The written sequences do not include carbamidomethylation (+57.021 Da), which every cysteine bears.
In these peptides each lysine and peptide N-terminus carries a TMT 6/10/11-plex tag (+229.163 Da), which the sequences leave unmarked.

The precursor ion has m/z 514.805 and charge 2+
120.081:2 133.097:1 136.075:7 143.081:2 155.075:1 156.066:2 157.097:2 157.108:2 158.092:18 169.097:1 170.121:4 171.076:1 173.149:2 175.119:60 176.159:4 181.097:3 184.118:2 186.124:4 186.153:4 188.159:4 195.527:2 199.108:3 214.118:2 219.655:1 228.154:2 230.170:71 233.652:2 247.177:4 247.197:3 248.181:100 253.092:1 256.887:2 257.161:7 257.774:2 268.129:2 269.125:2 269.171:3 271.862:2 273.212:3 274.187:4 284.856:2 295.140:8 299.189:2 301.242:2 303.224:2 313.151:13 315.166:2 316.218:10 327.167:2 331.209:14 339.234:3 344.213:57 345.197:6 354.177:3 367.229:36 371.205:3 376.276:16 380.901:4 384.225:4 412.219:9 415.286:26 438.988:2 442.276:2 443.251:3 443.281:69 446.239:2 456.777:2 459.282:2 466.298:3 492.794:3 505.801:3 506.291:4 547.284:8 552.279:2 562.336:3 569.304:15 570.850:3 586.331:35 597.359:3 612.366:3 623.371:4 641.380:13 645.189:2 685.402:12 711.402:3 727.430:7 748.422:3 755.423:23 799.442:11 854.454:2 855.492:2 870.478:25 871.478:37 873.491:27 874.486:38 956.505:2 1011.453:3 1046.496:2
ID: NVPTNVR, probability 90%
Modified residues: only the fixed ones | Explained intensity: 50% | Organism: Homo sapiens | Precursor neutral mass: 1027.595 Da | Residues the ladder does not order: P3-T4
Explained peaks: 157.108 -> y1-H2O; 158.092 -> y1-NH3; 175.119 -> y1; 230.170 -> whole tag; 257.161 -> y2-NH3; 274.187 -> y2; 295.140 -> int. PTN-H2O; 313.151 -> int. PTN; 315.166 -> int. TNV; 316.218 -> a1; 344.213 -> b1; 371.205 -> y3-NH3; 412.219 -> int. VPTN; 415.286 -> a2; 443.281 -> b2; 505.801 -> p-H2O^2+; 506.291 -> p-NH3^2+; 569.304 -> y5-NH3; 586.331 -> y5; 623.371 -> b4-H2O; 641.380 -> b4; 685.402 -> y6; 727.430 -> a5; 755.423 -> b5

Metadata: Taxonomy: Homo sapiens. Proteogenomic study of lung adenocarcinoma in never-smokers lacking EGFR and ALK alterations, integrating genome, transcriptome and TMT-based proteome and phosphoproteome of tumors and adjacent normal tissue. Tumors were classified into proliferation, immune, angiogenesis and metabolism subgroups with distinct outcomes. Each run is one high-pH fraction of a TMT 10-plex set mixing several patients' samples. Conditions of this sample: material: lung tissue; clinical group: never-smoker lung adenocarcinoma without EGFR or ALK alteration; extract: tryptic peptides, high-pH reversed-phase fraction, global proteome; fraction: 10. The protein sample was treated with trypsin for digestion. Instrument: Q Exactive (fragmentation by HCD).